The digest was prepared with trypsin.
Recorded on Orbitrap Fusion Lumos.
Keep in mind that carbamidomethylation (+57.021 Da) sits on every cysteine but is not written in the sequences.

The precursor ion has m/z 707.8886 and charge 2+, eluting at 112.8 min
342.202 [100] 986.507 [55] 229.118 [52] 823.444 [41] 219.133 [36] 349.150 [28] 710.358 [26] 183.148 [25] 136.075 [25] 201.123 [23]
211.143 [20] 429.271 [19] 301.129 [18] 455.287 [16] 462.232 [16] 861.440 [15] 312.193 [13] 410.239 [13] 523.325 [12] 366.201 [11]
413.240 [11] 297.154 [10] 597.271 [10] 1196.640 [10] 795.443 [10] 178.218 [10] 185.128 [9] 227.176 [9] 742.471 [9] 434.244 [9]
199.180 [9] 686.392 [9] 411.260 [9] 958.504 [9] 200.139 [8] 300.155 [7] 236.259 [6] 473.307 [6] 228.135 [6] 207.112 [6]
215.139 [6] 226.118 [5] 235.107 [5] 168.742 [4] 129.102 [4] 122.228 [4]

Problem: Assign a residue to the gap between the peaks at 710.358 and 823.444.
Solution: The difference is 113.086, which corresponds to leucine or isoleucine (L/I), residue mass 113.084.

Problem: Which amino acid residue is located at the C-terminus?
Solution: V, valine.

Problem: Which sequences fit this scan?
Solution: YHPQALIYPLTV
Confidence: 99%
Could also be: none

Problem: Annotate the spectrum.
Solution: 136.075 [immonium Y], 201.123 [y2-H2O], 219.133 [y2], 297.154 [PQA internal], 301.129 [b2], 312.193 [PLT internal], 410.239 [PQAL internal], 411.260 [y4-H2O], 429.271 [y4], 523.325 [PQALI internal], 597.271 [b5], 710.358 [b6], 823.444 [b7], 986.507 [b8], 1196.640 [b10]

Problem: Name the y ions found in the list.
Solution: y2 and y4.

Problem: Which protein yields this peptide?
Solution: Serine/threonine-protein kinase mTOR (MTOR, P42345), residues 1967 to 1978.

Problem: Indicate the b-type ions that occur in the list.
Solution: b2, b5, b6, b7, b8 and b10.